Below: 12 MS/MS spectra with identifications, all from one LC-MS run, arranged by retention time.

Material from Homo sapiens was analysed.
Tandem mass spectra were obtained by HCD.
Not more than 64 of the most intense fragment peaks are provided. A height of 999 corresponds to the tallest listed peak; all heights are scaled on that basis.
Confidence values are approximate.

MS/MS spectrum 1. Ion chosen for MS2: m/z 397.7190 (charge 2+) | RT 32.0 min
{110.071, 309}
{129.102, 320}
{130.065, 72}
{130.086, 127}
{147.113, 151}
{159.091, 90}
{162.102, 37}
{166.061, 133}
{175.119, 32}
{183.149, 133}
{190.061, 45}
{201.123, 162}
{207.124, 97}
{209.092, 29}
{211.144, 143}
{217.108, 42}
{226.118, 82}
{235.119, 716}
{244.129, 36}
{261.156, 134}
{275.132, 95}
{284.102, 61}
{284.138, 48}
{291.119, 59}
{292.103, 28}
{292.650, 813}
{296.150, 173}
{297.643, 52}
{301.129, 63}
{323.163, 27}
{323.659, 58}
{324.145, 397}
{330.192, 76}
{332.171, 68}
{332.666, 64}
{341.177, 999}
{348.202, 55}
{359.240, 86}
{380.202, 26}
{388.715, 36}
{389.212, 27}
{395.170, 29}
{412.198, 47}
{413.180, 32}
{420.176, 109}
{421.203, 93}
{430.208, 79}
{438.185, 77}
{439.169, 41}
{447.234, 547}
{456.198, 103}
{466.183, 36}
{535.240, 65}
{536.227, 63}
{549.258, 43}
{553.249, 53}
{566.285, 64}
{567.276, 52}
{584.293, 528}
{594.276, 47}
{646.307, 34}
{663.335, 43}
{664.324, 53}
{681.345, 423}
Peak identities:
341.177: y5^2+
292.650: y4^2+
235.119: internal PH
447.234: y3
584.293: y4
681.345: y5
324.145: internal HW
129.102: y1-H2O
110.071: imm. H
296.150: internal HW-CO
147.113: y1
211.144: b2
261.156: y2
183.149: a2
130.086: y1-NH3
207.124: internal PH-CO
159.091: imm. W
430.208: y3-NH3
438.185: internal HWN
330.192: b3-H2O
535.240: internal PHWN
566.285: y4-H2O
332.666: y5-NH3^2+
301.129: internal WN
348.202: b3
664.324: y5-NH3
284.138: y4-NH3^2+
388.715: precursor-H2O^2+
244.129: y2-NH3
Candidates, best first:
  LPHWNK (prob. 0.99)

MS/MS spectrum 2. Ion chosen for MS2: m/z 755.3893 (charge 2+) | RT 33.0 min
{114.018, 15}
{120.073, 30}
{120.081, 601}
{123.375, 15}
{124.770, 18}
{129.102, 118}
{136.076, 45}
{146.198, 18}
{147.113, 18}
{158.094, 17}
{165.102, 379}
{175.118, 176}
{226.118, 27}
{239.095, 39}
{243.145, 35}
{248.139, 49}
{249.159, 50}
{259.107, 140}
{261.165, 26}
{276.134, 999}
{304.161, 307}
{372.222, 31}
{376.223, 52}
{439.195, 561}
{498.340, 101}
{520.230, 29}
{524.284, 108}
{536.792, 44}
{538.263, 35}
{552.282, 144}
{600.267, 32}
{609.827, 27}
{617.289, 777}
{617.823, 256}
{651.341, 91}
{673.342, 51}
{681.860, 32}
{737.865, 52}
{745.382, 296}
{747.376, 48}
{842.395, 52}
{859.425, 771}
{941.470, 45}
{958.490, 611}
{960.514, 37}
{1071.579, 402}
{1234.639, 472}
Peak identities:
276.134: b2
617.289: y5
859.425: y7
958.490: y8
120.081: imm. F
439.195: b3
1234.639: y10
1071.579: y9
304.161: y2
745.382: y6
617.823: y10^2+
175.118: y1
552.282: b4
259.107: b2-NH3
524.284: a4
651.341: b5
842.395: y7-NH3
376.223: internal YLV
673.342: y11-NH3^2+
248.139: a2
747.376: b6-H2O
136.076: imm. Y
941.470: y8-NH3
243.145: internal NK
600.267: y5-NH3
681.860: y11^2+
520.230: y4
158.094: y1-NH3
Candidates, best first:
  FQYLVNKPSEER (prob. 0.99)

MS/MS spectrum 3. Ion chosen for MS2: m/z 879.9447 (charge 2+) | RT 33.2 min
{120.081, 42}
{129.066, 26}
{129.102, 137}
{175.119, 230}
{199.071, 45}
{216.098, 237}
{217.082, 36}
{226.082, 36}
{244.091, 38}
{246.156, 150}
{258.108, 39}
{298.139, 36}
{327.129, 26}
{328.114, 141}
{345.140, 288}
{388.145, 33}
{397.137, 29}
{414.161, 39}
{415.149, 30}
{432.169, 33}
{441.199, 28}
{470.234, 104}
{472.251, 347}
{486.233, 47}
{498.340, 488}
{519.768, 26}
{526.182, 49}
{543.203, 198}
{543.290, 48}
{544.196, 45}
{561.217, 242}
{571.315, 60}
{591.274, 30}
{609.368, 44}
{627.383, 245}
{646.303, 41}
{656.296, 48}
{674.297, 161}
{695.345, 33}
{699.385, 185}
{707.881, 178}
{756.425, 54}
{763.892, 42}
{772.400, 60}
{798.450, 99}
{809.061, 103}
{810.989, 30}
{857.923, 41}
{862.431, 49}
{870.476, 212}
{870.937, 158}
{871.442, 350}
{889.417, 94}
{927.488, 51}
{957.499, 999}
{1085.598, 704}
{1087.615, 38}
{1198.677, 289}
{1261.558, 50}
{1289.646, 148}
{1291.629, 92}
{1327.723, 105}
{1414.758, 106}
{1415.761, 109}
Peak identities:
957.499: y8
1085.598: y9
498.340: y4
871.442: precursor-NH3^2+
1198.677: y10
345.140: b3
627.383: y5
561.217: b5
216.098: b2
175.119: y1
870.476: y7
543.203: b5-H2O
707.881: y12^2+
674.297: b6
870.937: precursor-H2O^2+
328.114: b3-NH3
1415.761: y12 iso1
1414.758: y12
1327.723: y11
889.417: b8
772.400: y13^2+
756.425: y6
1261.558: b11
656.296: b6-H2O
199.071: b2-NH3
544.196: b5-NH3
609.368: y5-H2O
763.892: y13-NH3^2+
646.303: a6
414.161: b4-H2O
244.091: internal NE
217.082: internal ES
226.082: internal NE-H2O
432.169: b4
415.149: b4-NH3
327.129: b3-H2O
Candidates, best first:
  TNESEIKSNEEPLLR (prob. 0.99)

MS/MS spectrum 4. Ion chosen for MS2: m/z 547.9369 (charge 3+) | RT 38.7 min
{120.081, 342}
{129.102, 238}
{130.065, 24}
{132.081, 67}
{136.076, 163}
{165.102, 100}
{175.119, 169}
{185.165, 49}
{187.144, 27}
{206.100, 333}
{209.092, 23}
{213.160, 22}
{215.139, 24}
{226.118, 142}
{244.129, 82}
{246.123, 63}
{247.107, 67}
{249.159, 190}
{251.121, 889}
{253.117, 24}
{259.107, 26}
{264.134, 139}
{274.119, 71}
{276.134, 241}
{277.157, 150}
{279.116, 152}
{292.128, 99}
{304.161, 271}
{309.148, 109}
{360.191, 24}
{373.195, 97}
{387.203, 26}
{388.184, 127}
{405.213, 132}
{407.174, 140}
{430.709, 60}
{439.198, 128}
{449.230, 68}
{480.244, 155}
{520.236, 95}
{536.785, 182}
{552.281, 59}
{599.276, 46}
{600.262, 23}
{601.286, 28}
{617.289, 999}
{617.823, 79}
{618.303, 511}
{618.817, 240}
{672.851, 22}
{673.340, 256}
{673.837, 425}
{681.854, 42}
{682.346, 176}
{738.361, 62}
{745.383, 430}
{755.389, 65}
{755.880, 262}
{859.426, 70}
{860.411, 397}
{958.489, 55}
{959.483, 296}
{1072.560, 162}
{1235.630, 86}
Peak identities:
617.289: y5
251.121: a2
745.383: y6
673.837: y11-NH3^2+
860.411: y7
120.081: imm. F
959.483: y8
304.161: y2
755.880: y12^2+
673.340: y11-H2O^2+
276.134: internal FQ
249.159: internal YL-CO
536.785: y9^2+
682.346: y11^2+
175.119: y1
136.076: imm. Y
1072.560: y9
480.244: y8^2+
279.116: b2
277.157: internal YL
407.174: b3
264.134: internal QY-CO
405.213: internal QYL
439.198: internal FQY
309.148: y5^2+
292.128: internal QY
373.195: y6^2+
520.236: y4
1235.630: y10
244.129: internal N(deam)K
430.709: y7^2+
552.281: internal FQYL
185.165: internal LV-CO
599.276: y5-H2O
600.262: y5-NH3
213.160: internal LV
Candidates, best first:
  MFQYLVN(deam)KPSEER (prob. 0.99)

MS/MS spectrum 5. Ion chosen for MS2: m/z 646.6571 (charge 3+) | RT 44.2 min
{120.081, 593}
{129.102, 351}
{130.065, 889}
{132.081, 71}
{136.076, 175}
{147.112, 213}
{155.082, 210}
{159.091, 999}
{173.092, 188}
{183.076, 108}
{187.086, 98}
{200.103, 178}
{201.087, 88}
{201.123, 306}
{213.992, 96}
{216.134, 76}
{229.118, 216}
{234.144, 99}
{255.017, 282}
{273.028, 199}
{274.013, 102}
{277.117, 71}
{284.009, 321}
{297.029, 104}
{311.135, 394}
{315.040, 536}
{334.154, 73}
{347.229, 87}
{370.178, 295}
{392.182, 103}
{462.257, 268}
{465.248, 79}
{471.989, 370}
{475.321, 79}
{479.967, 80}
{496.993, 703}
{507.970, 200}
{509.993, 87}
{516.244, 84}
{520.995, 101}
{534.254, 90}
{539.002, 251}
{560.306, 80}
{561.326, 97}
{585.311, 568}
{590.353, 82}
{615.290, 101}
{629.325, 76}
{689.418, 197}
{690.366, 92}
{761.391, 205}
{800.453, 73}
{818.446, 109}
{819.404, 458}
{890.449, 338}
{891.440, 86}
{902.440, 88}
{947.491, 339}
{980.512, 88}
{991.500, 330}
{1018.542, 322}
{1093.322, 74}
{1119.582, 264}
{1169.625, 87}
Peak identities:
159.091: imm. W
120.081: b2-H2O^2+
819.404: y7
129.102: y1-H2O
890.449: y8
991.500: y9
462.257: y4
147.112: y1
761.391: b7
234.144: y2
561.326: y5
690.366: y6
347.229: y3
516.244: b9-NH3^2+
216.134: y2-H2O
Candidates, best first:
  KQAQASFWTAEEVDLSK (prob. 0.99)

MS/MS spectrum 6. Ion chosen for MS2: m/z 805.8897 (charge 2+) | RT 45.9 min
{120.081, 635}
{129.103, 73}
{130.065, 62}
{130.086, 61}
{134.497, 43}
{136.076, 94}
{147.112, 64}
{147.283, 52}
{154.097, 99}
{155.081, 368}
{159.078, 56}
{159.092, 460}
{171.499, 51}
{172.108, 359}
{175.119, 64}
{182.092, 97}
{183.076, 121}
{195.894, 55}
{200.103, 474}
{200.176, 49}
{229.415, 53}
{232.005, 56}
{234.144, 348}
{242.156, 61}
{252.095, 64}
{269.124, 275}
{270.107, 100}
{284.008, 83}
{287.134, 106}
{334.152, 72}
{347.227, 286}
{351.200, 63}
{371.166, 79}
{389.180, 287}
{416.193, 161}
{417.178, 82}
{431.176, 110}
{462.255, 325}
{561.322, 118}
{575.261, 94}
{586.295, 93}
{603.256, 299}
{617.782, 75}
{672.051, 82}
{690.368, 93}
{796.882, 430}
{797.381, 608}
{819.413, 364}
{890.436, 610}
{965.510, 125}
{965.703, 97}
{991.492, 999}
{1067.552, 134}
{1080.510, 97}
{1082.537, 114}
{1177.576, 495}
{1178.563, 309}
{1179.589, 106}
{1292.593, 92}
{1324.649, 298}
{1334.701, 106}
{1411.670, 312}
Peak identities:
991.492: y9
120.081: imm. F
890.436: y8
797.381: precursor-NH3^2+
1177.576: y10
200.103: b2
159.092: imm. W
796.882: precursor-H2O^2+
819.413: y7
172.108: a2
234.144: y2
462.255: y4
1411.670: y12
603.256: b5-NH3
1324.649: y11
347.227: y3
269.124: b3-H2O
416.193: b4-H2O
183.076: b2-NH3
561.322: y5
431.176: internal TAEE
287.134: b3
270.107: b3-NH3
182.092: b2-H2O
690.368: y6
417.178: b4-NH3
129.103: y1-H2O
334.152: internal FW
147.112: y1
130.086: y1-NH3
159.078: internal AS
Candidates, best first:
  QASFWTAEEVDLSK (prob. 0.99)

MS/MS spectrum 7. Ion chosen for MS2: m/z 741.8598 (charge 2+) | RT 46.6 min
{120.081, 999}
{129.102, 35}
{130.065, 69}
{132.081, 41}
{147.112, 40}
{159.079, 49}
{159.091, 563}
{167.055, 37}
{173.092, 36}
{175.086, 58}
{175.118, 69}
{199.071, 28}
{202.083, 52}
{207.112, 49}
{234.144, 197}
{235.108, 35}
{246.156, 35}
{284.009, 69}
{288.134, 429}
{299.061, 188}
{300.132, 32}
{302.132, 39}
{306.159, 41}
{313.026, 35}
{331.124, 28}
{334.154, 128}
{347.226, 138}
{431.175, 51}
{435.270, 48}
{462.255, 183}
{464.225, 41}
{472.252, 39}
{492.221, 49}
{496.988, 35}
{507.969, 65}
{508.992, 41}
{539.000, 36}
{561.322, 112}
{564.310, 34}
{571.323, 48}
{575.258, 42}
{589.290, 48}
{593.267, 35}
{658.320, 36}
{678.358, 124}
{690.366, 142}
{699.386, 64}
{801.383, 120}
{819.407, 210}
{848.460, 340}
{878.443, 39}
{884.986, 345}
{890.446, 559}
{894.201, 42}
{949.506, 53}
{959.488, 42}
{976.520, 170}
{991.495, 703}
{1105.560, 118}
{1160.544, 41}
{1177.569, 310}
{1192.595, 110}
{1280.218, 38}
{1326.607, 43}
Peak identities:
120.081: imm. F
991.495: y9
159.091: imm. W
890.446: y8
288.134: b3-H2O
1177.569: y10
819.407: y7
234.144: y2
462.255: y4
690.366: y6
347.226: y3
334.154: internal FW
561.322: y5
431.175: internal TAEE
207.112: internal SF-CO
492.221: b4
159.079: b2
589.290: y10^2+
575.258: b5-H2O
306.159: internal FW-CO
1160.544: y10-NH3
464.225: a4
147.112: y1
302.132: internal TAE
173.092: internal TA
129.102: y1-H2O
235.108: internal SF
593.267: b5
Candidates, best first:
  ASFWTAEEVDLSK (prob. 0.99)

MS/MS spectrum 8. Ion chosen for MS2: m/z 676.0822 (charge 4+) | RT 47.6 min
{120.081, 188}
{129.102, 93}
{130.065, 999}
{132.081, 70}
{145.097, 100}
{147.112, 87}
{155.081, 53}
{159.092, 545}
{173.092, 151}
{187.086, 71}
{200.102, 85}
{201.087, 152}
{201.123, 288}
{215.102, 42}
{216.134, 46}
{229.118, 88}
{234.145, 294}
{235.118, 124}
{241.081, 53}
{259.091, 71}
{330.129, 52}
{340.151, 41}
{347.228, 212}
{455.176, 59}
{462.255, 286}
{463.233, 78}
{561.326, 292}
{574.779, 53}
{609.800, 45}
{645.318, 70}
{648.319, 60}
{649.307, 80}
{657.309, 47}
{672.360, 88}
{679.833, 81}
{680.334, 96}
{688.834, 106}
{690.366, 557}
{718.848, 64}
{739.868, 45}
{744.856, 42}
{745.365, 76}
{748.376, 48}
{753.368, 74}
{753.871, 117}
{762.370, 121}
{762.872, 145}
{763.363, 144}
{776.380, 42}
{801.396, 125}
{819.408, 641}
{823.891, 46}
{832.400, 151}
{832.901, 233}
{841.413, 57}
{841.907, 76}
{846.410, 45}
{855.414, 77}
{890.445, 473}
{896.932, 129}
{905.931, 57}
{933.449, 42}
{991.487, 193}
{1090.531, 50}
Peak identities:
819.408: y7
690.366: y6
159.092: imm. W
890.445: y8
234.145: y2
561.326: y5
201.123: internal LS
462.255: y4
832.901: y15-H2O^2+ iso1
347.228: y3
991.487: y9
120.081: imm. F
201.087: internal AE
832.400: y15-H2O^2+
173.092: internal TA
801.396: y7-H2O
145.097: internal TA-CO
129.102: y1-H2O
229.118: internal EV
672.360: y6-H2O
147.112: y1
200.102: internal QA
841.907: y15^2+ iso1
259.091: internal EE
841.413: y15^2+
155.081: internal TA-H2O
241.081: internal EE-H2O
330.129: internal AEE
216.134: y2-H2O
933.449: b15-NH3^2+
215.102: internal VD
Candidates, best first:
  (ac)-IWKMYKQAQASFWTAEEVDLSK (prob. 0.90)

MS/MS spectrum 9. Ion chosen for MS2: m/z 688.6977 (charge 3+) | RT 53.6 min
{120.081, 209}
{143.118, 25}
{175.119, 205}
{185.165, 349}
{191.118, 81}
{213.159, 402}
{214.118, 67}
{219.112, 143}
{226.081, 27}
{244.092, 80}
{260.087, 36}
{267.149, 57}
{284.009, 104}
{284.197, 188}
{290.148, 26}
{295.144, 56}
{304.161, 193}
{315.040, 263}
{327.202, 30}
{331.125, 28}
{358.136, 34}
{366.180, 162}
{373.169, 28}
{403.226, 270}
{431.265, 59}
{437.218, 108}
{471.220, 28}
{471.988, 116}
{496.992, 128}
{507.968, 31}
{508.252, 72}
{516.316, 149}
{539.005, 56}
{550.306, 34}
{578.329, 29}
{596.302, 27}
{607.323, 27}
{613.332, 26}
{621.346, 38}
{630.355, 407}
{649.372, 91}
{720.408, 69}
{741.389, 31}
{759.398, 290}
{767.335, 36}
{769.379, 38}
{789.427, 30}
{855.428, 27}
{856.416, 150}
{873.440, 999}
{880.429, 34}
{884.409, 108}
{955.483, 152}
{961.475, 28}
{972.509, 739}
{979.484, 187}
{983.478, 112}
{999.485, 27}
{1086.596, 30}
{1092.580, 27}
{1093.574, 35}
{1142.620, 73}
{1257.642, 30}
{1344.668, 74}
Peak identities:
873.440: y7
972.509: y8
630.355: y5
213.159: b2
185.165: a2
759.398: y6
403.226: y3
120.081: imm. F
175.119: y1
304.161: y2
284.197: b3
979.484: b10
366.180: internal AFF
955.483: y8-NH3
856.416: y7-NH3
516.316: y4
219.112: internal AF
437.218: internal AFFA
649.372: b6
191.118: internal AF-CO
244.092: internal NE
1344.668: y12
1142.620: y10
720.408: b7
214.118: internal VN
431.265: b4
267.149: internal FF-CO
295.144: internal FF
260.087: internal SDG
358.136: internal NEN
741.389: y6-H2O
327.202: internal IVN
1257.642: y11
789.427: b8-H2O
578.329: b5
961.475: b10-H2O
331.125: internal ASDG
471.220: internal NENL
373.169: internal SDGI
1092.580: b11
855.428: y7-H2O
226.081: internal NE-H2O
290.148: internal FAA
613.332: y5-NH3
Candidates, best first:
  VLAFFAASDGIVNENLVER (prob. 0.99)

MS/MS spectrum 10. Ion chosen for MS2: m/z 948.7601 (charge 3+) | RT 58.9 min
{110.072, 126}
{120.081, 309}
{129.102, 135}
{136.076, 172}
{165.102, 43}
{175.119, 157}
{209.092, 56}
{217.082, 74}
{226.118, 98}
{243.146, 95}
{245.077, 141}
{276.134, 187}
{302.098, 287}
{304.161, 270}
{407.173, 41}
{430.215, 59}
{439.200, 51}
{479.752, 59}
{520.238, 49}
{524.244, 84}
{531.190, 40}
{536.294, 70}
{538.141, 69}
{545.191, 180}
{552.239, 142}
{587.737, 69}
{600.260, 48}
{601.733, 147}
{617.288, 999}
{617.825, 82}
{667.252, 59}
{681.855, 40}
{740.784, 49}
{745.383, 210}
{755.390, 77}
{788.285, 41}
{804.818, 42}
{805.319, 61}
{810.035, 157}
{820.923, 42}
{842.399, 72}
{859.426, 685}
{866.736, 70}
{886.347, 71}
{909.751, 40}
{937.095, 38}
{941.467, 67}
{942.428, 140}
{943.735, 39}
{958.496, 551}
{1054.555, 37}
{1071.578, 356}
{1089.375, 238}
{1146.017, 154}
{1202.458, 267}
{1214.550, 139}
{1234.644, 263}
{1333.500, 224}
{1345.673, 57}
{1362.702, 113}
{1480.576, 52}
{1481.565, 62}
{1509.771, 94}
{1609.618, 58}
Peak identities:
617.288: y5
859.426: y7
958.496: y8
1071.578: y9
120.081: imm. F
304.161: y2
1234.644: y10
745.383: y6
276.134: internal FQ
136.076: imm. Y
175.119: y1
942.428: precursor-H2O^3+
110.072: imm. H
1362.702: y11
243.146: internal NK
1509.771: y12
617.825: y10^2+
755.390: y12^2+
217.082: internal SE
842.399: y7-NH3
536.294: y9^2+
941.467: y8-NH3
430.215: y7^2+
479.752: y8^2+
1345.673: y11-NH3
439.200: internal FQY
520.238: y4
600.260: y5-NH3
407.173: internal MFQ
681.855: y11^2+
1054.555: y9-NH3
Candidates, best first:
  EGLHC(cam)DFAC(cam)LMFQYLVNKPSEER picked at isotope +1 (prob. 0.90)

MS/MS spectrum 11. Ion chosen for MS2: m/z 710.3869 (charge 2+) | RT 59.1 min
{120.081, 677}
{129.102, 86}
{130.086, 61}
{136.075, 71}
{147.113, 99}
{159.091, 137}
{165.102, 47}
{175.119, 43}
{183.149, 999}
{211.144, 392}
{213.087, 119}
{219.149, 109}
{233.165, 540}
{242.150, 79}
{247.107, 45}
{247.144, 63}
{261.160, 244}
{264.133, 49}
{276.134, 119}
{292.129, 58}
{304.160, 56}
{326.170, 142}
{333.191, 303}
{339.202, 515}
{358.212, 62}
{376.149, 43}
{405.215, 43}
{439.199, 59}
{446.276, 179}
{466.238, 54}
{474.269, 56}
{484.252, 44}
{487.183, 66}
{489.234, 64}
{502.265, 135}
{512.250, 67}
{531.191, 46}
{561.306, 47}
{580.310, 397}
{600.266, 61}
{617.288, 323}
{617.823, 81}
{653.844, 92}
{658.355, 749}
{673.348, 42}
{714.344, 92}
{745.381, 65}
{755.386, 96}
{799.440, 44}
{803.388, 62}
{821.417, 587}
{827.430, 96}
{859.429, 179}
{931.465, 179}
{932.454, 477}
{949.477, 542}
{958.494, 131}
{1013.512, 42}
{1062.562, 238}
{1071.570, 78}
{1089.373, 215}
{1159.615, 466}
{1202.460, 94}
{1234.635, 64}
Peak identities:
183.149: internal PI-CO
658.355: y5
120.081: imm. F
821.417: y6
949.477: y7
233.165: a2
339.202: internal PIQ
932.454: y7-NH3
1159.615: y9
580.310: y9^2+
211.144: internal PI
333.191: y2
261.160: b2
1062.562: y8
931.465: y7-H2O
446.276: y3
326.170: internal PDI
159.091: imm. W
502.265: internal PIQY
213.087: internal PD
147.113: y1
653.844: y10^2+
714.344: internal PIQYPD
129.102: y1-H2O
242.150: internal IQ
136.075: imm. Y
512.250: internal PDIW
489.234: internal YPDI
358.212: b3
130.086: y1-NH3
292.129: internal QY
466.238: y7-H2O^2+
264.133: internal QY-CO
561.306: y4
405.215: internal IQY
376.149: internal YPD
Candidates, best first:
  IFPIQYPDIWK (prob. 0.99)

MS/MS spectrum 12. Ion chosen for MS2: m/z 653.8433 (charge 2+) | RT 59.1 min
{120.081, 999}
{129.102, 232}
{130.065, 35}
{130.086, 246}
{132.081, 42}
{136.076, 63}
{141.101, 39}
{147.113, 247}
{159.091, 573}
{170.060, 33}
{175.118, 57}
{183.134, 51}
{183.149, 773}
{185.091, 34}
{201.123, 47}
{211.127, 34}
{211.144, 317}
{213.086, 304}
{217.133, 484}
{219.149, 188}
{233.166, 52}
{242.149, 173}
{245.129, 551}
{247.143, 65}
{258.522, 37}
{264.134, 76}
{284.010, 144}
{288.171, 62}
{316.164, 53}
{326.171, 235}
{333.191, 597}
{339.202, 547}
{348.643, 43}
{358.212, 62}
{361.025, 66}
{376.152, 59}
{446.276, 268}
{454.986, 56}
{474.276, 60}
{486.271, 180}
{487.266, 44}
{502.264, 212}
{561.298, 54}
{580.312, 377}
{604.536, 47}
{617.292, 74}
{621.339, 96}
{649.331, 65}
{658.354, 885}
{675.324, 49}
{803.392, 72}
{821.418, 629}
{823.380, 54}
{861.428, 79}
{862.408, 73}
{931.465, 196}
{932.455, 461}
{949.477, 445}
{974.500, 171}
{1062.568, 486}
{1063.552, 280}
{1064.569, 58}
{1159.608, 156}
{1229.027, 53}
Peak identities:
120.081: imm. F
658.354: y5
183.149: internal PI-CO
821.418: y6
333.191: y2
159.091: imm. W
245.129: b2
339.202: internal PIQ
1062.568: y8
217.133: a2
932.455: y7-NH3
949.477: y7
580.312: y9^2+
211.144: internal PI
213.086: internal PD
446.276: y3
147.113: y1
130.086: y1-NH3
326.171: internal PDI
129.102: y1-H2O
502.264: internal PIQY
931.465: y7-H2O
486.271: b4
242.149: internal IQ
974.500: b8
1159.608: y9
621.339: a5
861.428: b7
649.331: b5
136.076: imm. Y
358.212: b3
376.152: internal YPD
561.298: y4
316.164: y2-NH3
185.091: internal PD-CO
Candidates, best first:
  FPIQYPDIWK (prob. 0.99)